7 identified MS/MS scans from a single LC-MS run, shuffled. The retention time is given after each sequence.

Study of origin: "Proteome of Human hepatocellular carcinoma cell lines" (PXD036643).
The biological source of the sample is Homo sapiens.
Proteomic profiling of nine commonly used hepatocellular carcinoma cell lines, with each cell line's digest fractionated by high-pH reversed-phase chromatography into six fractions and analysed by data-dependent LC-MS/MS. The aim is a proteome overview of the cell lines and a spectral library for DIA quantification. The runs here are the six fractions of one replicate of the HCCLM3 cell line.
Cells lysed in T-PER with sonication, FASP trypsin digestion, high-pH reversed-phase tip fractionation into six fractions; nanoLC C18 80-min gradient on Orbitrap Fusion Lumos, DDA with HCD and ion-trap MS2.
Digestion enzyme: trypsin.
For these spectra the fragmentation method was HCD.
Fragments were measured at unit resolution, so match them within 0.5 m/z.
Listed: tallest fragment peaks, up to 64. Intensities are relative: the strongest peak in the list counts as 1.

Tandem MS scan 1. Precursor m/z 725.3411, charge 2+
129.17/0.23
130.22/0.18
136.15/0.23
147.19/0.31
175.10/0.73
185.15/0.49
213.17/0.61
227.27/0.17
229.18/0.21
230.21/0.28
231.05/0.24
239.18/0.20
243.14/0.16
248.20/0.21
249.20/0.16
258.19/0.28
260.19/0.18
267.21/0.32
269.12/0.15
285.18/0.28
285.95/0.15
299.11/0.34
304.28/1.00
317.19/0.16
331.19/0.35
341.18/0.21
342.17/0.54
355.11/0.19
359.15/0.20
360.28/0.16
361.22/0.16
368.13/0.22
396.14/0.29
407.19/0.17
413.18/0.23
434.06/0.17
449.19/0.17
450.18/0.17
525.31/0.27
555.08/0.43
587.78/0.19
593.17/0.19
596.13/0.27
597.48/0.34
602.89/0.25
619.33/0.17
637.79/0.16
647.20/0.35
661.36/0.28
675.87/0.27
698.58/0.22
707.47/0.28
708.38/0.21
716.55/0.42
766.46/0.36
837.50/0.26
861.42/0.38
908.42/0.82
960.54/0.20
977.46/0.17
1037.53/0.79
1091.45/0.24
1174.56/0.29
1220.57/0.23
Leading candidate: QFHEAAYLADER - 99%
Peaks accounted for:
129.17/0.23 <unassigned>
130.22/0.18 <unassigned>
136.15/0.23 <Y immonium>
147.19/0.31 <unassigned>
175.10/0.73 <y1>
185.15/0.49 <unassigned>
213.17/0.61 <unassigned>
227.27/0.17 <unassigned>
229.18/0.21 <unassigned>
230.21/0.28 <unassigned>
231.05/0.24 <unassigned>
239.18/0.20 <unassigned>
243.14/0.16 <unassigned>
248.20/0.21 <a2>
249.20/0.16 <unassigned>
258.19/0.28 <b2-H2O>
260.19/0.18 <unassigned>
267.21/0.32 <unassigned>
269.12/0.15 <unassigned>
285.18/0.28 <unassigned>
285.95/0.15 <unassigned>
299.11/0.34 <unassigned>
304.28/1.00 <y2>
317.19/0.16 <unassigned>
331.19/0.35 <unassigned>
341.18/0.21 <unassigned>
342.17/0.54 <unassigned>
355.11/0.19 <unassigned>
359.15/0.20 <unassigned>
360.28/0.16 <unassigned>
361.22/0.16 <unassigned>
368.13/0.22 <unassigned>
396.14/0.29 <b3-NH3>
407.19/0.17 <unassigned>
413.18/0.23 <b3>
434.06/0.17 <unassigned>
449.19/0.17 <unassigned>
450.18/0.17 <unassigned>
525.31/0.27 <b4-NH3>
555.08/0.43 <unassigned>
587.78/0.19 <y10++>
593.17/0.19 <unassigned>
596.13/0.27 <unassigned>
597.48/0.34 <unassigned>
602.89/0.25 <unassigned>
619.33/0.17 <unassigned>
637.79/0.16 <unassigned>
647.20/0.35 <unassigned>
661.36/0.28 <y11++>
675.87/0.27 <unassigned>
698.58/0.22 <unassigned>
707.47/0.28 <unassigned>
708.38/0.21 <unassigned>
716.55/0.42 <prec-H2O++>
766.46/0.36 <y6>
837.50/0.26 <y7>
861.42/0.38 <unassigned>
908.42/0.82 <y8>
960.54/0.20 <b8>
977.46/0.17 <unassigned>
1037.53/0.79 <y9>
1091.45/0.24 <unassigned>
1174.56/0.29 <y10>
1220.57/0.23 <unassigned>
Elution time: 34.1 minutes

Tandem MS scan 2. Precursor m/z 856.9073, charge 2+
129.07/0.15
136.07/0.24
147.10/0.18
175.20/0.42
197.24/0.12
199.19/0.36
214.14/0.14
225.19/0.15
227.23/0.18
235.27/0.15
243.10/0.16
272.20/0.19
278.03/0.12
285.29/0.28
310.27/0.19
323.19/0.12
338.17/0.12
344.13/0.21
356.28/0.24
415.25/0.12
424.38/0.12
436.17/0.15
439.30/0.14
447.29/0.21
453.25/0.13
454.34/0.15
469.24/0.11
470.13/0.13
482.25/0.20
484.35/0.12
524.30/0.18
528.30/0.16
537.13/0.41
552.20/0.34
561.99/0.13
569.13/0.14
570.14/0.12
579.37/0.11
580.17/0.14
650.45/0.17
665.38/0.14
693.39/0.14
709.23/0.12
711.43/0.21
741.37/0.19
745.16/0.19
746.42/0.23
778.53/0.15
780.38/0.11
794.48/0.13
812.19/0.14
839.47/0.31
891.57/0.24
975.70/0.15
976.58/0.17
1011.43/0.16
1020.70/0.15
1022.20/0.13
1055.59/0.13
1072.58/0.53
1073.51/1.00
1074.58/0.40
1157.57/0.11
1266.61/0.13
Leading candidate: ILEEAHELSEDHYK - 99%
Peaks accounted for:
129.07/0.15 <y1-H2O>
136.07/0.24 <Y immonium>
147.10/0.18 <y1>
175.20/0.42 <unassigned>
197.24/0.12 <unassigned>
199.19/0.36 <a2>
214.14/0.14 <unassigned>
225.19/0.15 <unassigned>
227.23/0.18 <b2>
235.27/0.15 <unassigned>
243.10/0.16 <unassigned>
272.20/0.19 <unassigned>
278.03/0.12 <unassigned>
285.29/0.28 <unassigned>
310.27/0.19 <y2>
323.19/0.12 <unassigned>
338.17/0.12 <b3-H2O>
344.13/0.21 <unassigned>
356.28/0.24 <b3>
415.25/0.12 <unassigned>
424.38/0.12 <unassigned>
436.17/0.15 <unassigned>
439.30/0.14 <unassigned>
447.29/0.21 <y3>
453.25/0.13 <unassigned>
454.34/0.15 <unassigned>
469.24/0.11 <unassigned>
470.13/0.13 <unassigned>
482.25/0.20 <unassigned>
484.35/0.12 <unassigned>
524.30/0.18 <unassigned>
528.30/0.16 <a5>
537.13/0.41 <unassigned>
552.20/0.34 <unassigned>
561.99/0.13 <unassigned>
569.13/0.14 <unassigned>
570.14/0.12 <unassigned>
579.37/0.11 <y9++>
580.17/0.14 <unassigned>
650.45/0.17 <unassigned>
665.38/0.14 <a6>
693.39/0.14 <b6>
709.23/0.12 <unassigned>
711.43/0.21 <unassigned>
741.37/0.19 <unassigned>
745.16/0.19 <unassigned>
746.42/0.23 <unassigned>
778.53/0.15 <y6>
780.38/0.11 <unassigned>
794.48/0.13 <a7>
812.19/0.14 <unassigned>
839.47/0.31 <unassigned>
891.57/0.24 <y7>
975.70/0.15 <unassigned>
976.58/0.17 <unassigned>
1011.43/0.16 <unassigned>
1020.70/0.15 <unassigned>
1022.20/0.13 <unassigned>
1055.59/0.13 <unassigned>
1072.58/0.53 <unassigned>
1073.51/1.00 <unassigned>
1074.58/0.40 <unassigned>
1157.57/0.11 <y9>
1266.61/0.13 <b11>
Elution time: 34.4 minutes

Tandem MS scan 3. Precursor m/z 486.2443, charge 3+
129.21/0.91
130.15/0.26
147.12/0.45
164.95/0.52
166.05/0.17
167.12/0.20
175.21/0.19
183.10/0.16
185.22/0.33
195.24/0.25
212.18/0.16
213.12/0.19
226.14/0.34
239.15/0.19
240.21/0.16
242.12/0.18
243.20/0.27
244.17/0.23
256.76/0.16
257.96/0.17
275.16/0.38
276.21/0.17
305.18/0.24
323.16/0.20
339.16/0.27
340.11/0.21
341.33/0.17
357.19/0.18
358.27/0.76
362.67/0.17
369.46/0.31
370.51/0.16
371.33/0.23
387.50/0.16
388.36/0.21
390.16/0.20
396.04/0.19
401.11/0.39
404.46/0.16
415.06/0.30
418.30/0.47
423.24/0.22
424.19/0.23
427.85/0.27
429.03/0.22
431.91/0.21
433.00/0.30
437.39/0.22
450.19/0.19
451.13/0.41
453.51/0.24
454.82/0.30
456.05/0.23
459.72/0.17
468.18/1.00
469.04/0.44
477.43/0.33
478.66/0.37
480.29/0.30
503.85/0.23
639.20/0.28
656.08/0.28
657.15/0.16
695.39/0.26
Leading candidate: QETHC(cam)QSTPLKK - 98%
Peaks accounted for:
129.21/0.91 <unassigned>
130.15/0.26 <unassigned>
147.12/0.45 <y1>
164.95/0.52 <unassigned>
166.05/0.17 <unassigned>
167.12/0.20 <unassigned>
175.21/0.19 <unassigned>
183.10/0.16 <unassigned>
185.22/0.33 <unassigned>
195.24/0.25 <unassigned>
212.18/0.16 <unassigned>
213.12/0.19 <unassigned>
226.14/0.34 <unassigned>
239.15/0.19 <unassigned>
240.21/0.16 <unassigned>
242.12/0.18 <unassigned>
243.20/0.27 <unassigned>
244.17/0.23 <unassigned>
256.76/0.16 <unassigned>
257.96/0.17 <b2>
275.16/0.38 <y2>
276.21/0.17 <unassigned>
305.18/0.24 <unassigned>
323.16/0.20 <unassigned>
339.16/0.27 <unassigned>
340.11/0.21 <unassigned>
341.33/0.17 <unassigned>
357.19/0.18 <unassigned>
358.27/0.76 <unassigned>
362.67/0.17 <unassigned>
369.46/0.31 <unassigned>
370.51/0.16 <unassigned>
371.33/0.23 <unassigned>
387.50/0.16 <unassigned>
388.36/0.21 <y3>
390.16/0.20 <unassigned>
396.04/0.19 <unassigned>
401.11/0.39 <y7++>
404.46/0.16 <unassigned>
415.06/0.30 <unassigned>
418.30/0.47 <unassigned>
423.24/0.22 <unassigned>
424.19/0.23 <unassigned>
427.85/0.27 <unassigned>
429.03/0.22 <unassigned>
431.91/0.21 <unassigned>
433.00/0.30 <unassigned>
437.39/0.22 <unassigned>
450.19/0.19 <unassigned>
451.13/0.41 <unassigned>
453.51/0.24 <unassigned>
454.82/0.30 <unassigned>
456.05/0.23 <unassigned>
459.72/0.17 <unassigned>
468.18/1.00 <unassigned>
469.04/0.44 <unassigned>
477.43/0.33 <unassigned>
478.66/0.37 <unassigned>
480.29/0.30 <prec-H2O+++>
503.85/0.23 <unassigned>
639.20/0.28 <b5-NH3>
656.08/0.28 <unassigned>
657.15/0.16 <unassigned>
695.39/0.26 <unassigned>
Elution time: 9.8 minutes

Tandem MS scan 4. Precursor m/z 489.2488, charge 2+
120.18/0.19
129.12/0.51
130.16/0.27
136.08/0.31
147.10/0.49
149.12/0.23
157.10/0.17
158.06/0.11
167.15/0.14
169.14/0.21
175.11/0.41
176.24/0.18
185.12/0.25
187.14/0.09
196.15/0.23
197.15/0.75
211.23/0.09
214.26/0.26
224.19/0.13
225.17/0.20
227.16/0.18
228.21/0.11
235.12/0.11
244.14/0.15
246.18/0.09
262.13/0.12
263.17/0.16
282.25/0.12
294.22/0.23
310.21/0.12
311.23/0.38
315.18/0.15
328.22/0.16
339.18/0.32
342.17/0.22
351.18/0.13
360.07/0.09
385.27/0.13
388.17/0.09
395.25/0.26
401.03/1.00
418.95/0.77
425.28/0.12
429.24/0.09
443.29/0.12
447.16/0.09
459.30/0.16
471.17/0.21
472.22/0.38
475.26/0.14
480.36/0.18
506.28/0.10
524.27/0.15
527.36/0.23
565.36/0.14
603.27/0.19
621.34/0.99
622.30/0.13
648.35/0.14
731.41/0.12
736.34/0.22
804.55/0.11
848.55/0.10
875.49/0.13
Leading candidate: QIDPETFK - 99%
Peaks accounted for:
120.18/0.19 <F immonium>
129.12/0.51 <y1-H2O>
130.16/0.27 <unassigned>
136.08/0.31 <unassigned>
147.10/0.49 <y1>
149.12/0.23 <unassigned>
157.10/0.17 <unassigned>
158.06/0.11 <unassigned>
167.15/0.14 <unassigned>
169.14/0.21 <unassigned>
175.11/0.41 <unassigned>
176.24/0.18 <unassigned>
185.12/0.25 <unassigned>
187.14/0.09 <unassigned>
196.15/0.23 <unassigned>
197.15/0.75 <unassigned>
211.23/0.09 <unassigned>
214.26/0.26 <a2>
224.19/0.13 <b2-H2O>
225.17/0.20 <b2-NH3>
227.16/0.18 <unassigned>
228.21/0.11 <unassigned>
235.12/0.11 <unassigned>
244.14/0.15 <unassigned>
246.18/0.09 <unassigned>
262.13/0.12 <unassigned>
263.17/0.16 <unassigned>
282.25/0.12 <unassigned>
294.22/0.23 <y2>
310.21/0.12 <unassigned>
311.23/0.38 <y5++>
315.18/0.15 <unassigned>
328.22/0.16 <unassigned>
339.18/0.32 <b3-H2O>
342.17/0.22 <unassigned>
351.18/0.13 <unassigned>
360.07/0.09 <unassigned>
385.27/0.13 <unassigned>
388.17/0.09 <unassigned>
395.25/0.26 <y3>
401.03/1.00 <unassigned>
418.95/0.77 <unassigned>
425.28/0.12 <y7++>
429.24/0.09 <unassigned>
443.29/0.12 <unassigned>
447.16/0.09 <unassigned>
459.30/0.16 <unassigned>
471.17/0.21 <unassigned>
472.22/0.38 <unassigned>
475.26/0.14 <unassigned>
480.36/0.18 <prec-H2O++>
506.28/0.10 <y4-H2O>
524.27/0.15 <y4>
527.36/0.23 <unassigned>
565.36/0.14 <b5-H2O>
603.27/0.19 <y5-H2O>
621.34/0.99 <y5>
622.30/0.13 <y5 isotope>
648.35/0.14 <unassigned>
731.41/0.12 <unassigned>
736.34/0.22 <y6>
804.55/0.11 <unassigned>
848.55/0.10 <unassigned>
875.49/0.13 <unassigned>
Elution time: 34.9 minutes

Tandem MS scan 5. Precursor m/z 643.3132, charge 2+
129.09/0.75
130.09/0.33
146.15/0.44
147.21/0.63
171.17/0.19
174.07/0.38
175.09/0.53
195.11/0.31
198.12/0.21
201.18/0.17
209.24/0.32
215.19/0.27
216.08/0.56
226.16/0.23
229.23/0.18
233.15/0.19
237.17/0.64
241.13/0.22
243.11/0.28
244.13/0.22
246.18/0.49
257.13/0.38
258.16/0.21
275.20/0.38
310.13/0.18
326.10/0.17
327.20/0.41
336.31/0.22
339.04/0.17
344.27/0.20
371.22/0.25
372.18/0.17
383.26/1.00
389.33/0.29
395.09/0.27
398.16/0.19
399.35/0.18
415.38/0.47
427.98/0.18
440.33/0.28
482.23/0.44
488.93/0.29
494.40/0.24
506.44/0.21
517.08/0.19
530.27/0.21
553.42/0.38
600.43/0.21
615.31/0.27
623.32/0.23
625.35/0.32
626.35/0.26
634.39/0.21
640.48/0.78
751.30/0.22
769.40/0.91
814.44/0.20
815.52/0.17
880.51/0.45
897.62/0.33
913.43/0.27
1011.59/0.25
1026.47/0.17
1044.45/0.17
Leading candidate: (ac)-MTNQESAVHVK - 99%
Peaks accounted for:
129.09/0.75 <y1-H2O>
130.09/0.33 <unassigned>
146.15/0.44 <a1>
147.21/0.63 <y1>
171.17/0.19 <unassigned>
174.07/0.38 <b1>
175.09/0.53 <unassigned>
195.11/0.31 <unassigned>
198.12/0.21 <unassigned>
201.18/0.17 <unassigned>
209.24/0.32 <unassigned>
215.19/0.27 <unassigned>
216.08/0.56 <unassigned>
226.16/0.23 <unassigned>
229.23/0.18 <y2-NH3>
233.15/0.19 <unassigned>
237.17/0.64 <unassigned>
241.13/0.22 <unassigned>
243.11/0.28 <unassigned>
244.13/0.22 <unassigned>
246.18/0.49 <y2>
257.13/0.38 <b2-H2O>
258.16/0.21 <unassigned>
275.20/0.38 <b2>
310.13/0.18 <unassigned>
326.10/0.17 <unassigned>
327.20/0.41 <unassigned>
336.31/0.22 <unassigned>
339.04/0.17 <unassigned>
344.27/0.20 <unassigned>
371.22/0.25 <b3-H2O>
372.18/0.17 <unassigned>
383.26/1.00 <y3>
389.33/0.29 <b3>
395.09/0.27 <unassigned>
398.16/0.19 <unassigned>
399.35/0.18 <unassigned>
415.38/0.47 <unassigned>
427.98/0.18 <unassigned>
440.33/0.28 <unassigned>
482.23/0.44 <y4>
488.93/0.29 <unassigned>
494.40/0.24 <unassigned>
506.44/0.21 <y9++>
517.08/0.19 <b4>
530.27/0.21 <unassigned>
553.42/0.38 <y5>
600.43/0.21 <unassigned>
615.31/0.27 <unassigned>
623.32/0.23 <unassigned>
625.35/0.32 <unassigned>
626.35/0.26 <unassigned>
634.39/0.21 <prec-H2O++>
640.48/0.78 <y6>
751.30/0.22 <unassigned>
769.40/0.91 <y7>
814.44/0.20 <unassigned>
815.52/0.17 <unassigned>
880.51/0.45 <unassigned>
897.62/0.33 <y8>
913.43/0.27 <unassigned>
1011.59/0.25 <y9>
1026.47/0.17 <unassigned>
1044.45/0.17 <unassigned>
Elution time: 29.1 minutes

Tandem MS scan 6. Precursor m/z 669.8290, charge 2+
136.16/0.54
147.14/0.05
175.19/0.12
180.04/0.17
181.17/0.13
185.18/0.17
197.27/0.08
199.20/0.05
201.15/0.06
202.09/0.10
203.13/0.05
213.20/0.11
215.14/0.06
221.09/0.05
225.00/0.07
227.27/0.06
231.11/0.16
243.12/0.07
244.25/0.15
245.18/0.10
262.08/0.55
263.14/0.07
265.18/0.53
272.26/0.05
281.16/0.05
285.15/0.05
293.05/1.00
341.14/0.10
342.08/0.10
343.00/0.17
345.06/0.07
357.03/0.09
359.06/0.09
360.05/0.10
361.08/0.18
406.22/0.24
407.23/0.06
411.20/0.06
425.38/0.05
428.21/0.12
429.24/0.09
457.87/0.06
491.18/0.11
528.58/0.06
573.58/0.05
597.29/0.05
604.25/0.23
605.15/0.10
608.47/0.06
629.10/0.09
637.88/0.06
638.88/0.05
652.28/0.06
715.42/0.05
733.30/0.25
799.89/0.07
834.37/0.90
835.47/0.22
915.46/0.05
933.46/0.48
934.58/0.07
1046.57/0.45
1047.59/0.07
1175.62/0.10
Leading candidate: YELVTELNDSR - 99%
Peaks accounted for:
136.16/0.54 <unassigned>
147.14/0.05 <unassigned>
175.19/0.12 <y1>
180.04/0.17 <unassigned>
181.17/0.13 <unassigned>
185.18/0.17 <unassigned>
197.27/0.08 <unassigned>
199.20/0.05 <unassigned>
201.15/0.06 <unassigned>
202.09/0.10 <unassigned>
203.13/0.05 <unassigned>
213.20/0.11 <unassigned>
215.14/0.06 <unassigned>
221.09/0.05 <unassigned>
225.00/0.07 <unassigned>
227.27/0.06 <unassigned>
231.11/0.16 <unassigned>
243.12/0.07 <unassigned>
244.25/0.15 <unassigned>
245.18/0.10 <unassigned>
262.08/0.55 <y2>
263.14/0.07 <unassigned>
265.18/0.53 <a2>
272.26/0.05 <unassigned>
281.16/0.05 <unassigned>
285.15/0.05 <unassigned>
293.05/1.00 <b2>
341.14/0.10 <unassigned>
342.08/0.10 <unassigned>
343.00/0.17 <unassigned>
345.06/0.07 <unassigned>
357.03/0.09 <unassigned>
359.06/0.09 <y3-H2O>
360.05/0.10 <y3-NH3>
361.08/0.18 <unassigned>
406.22/0.24 <b3>
407.23/0.06 <b3 isotope>
411.20/0.06 <unassigned>
425.38/0.05 <unassigned>
428.21/0.12 <unassigned>
429.24/0.09 <unassigned>
457.87/0.06 <unassigned>
491.18/0.11 <y4>
528.58/0.06 <unassigned>
573.58/0.05 <unassigned>
597.29/0.05 <unassigned>
604.25/0.23 <y5>
605.15/0.10 <y5 isotope>
608.47/0.06 <unassigned>
629.10/0.09 <unassigned>
637.88/0.06 <unassigned>
638.88/0.05 <unassigned>
652.28/0.06 <unassigned>
715.42/0.05 <y6-H2O>
733.30/0.25 <y6>
799.89/0.07 <unassigned>
834.37/0.90 <y7>
835.47/0.22 <y7 isotope>
915.46/0.05 <y8-H2O>
933.46/0.48 <y8>
934.58/0.07 <y8 isotope>
1046.57/0.45 <y9>
1047.59/0.07 <y9 isotope>
1175.62/0.10 <y10>
Elution time: 48.8 minutes

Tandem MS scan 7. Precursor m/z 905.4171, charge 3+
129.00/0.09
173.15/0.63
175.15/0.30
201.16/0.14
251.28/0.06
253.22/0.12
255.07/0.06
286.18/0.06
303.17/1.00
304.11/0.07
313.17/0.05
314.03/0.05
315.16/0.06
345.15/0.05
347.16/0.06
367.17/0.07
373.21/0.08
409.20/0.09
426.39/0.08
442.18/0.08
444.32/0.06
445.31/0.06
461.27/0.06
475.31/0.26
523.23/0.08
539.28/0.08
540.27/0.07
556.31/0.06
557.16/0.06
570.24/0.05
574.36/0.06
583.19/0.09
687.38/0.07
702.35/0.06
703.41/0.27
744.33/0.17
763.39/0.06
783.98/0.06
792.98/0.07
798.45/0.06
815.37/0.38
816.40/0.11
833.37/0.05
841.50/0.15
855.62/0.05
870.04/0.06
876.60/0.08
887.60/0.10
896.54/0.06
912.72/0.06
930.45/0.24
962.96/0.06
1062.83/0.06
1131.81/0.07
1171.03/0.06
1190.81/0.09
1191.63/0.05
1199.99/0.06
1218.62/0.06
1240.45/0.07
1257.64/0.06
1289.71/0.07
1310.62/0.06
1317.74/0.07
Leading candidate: SLDGAEFSRPASVSENHDAGPDGDKR - 99%
Peaks accounted for:
129.00/0.09 <unassigned>
173.15/0.63 <a2>
175.15/0.30 <y1>
201.16/0.14 <b2>
251.28/0.06 <unassigned>
253.22/0.12 <unassigned>
255.07/0.06 <unassigned>
286.18/0.06 <y2-NH3>
303.17/1.00 <y2>
304.11/0.07 <unassigned>
313.17/0.05 <unassigned>
314.03/0.05 <unassigned>
315.16/0.06 <unassigned>
345.15/0.05 <unassigned>
347.16/0.06 <unassigned>
367.17/0.07 <unassigned>
373.21/0.08 <b4>
409.20/0.09 <unassigned>
426.39/0.08 <unassigned>
442.18/0.08 <unassigned>
444.32/0.06 <b5>
445.31/0.06 <unassigned>
461.27/0.06 <unassigned>
475.31/0.26 <y4>
523.23/0.08 <unassigned>
539.28/0.08 <unassigned>
540.27/0.07 <unassigned>
556.31/0.06 <unassigned>
557.16/0.06 <unassigned>
570.24/0.05 <unassigned>
574.36/0.06 <unassigned>
583.19/0.09 <unassigned>
687.38/0.07 <y6>
702.35/0.06 <b7-H2O>
703.41/0.27 <unassigned>
744.33/0.17 <y7>
763.39/0.06 <unassigned>
783.98/0.06 <unassigned>
792.98/0.07 <unassigned>
798.45/0.06 <y8-NH3>
815.37/0.38 <y8>
816.40/0.11 <y8 isotope>
833.37/0.05 <unassigned>
841.50/0.15 <unassigned>
855.62/0.05 <unassigned>
870.04/0.06 <unassigned>
876.60/0.08 <unassigned>
887.60/0.10 <unassigned>
896.54/0.06 <unassigned>
912.72/0.06 <unassigned>
930.45/0.24 <y9>
962.96/0.06 <unassigned>
1062.83/0.06 <unassigned>
1131.81/0.07 <unassigned>
1171.03/0.06 <unassigned>
1190.81/0.09 <unassigned>
1191.63/0.05 <unassigned>
1199.99/0.06 <y23++>
1218.62/0.06 <b12>
1240.45/0.07 <unassigned>
1257.64/0.06 <y24++>
1289.71/0.07 <unassigned>
1310.62/0.06 <y12>
1317.74/0.07 <b13>
Elution time: 30.1 minutes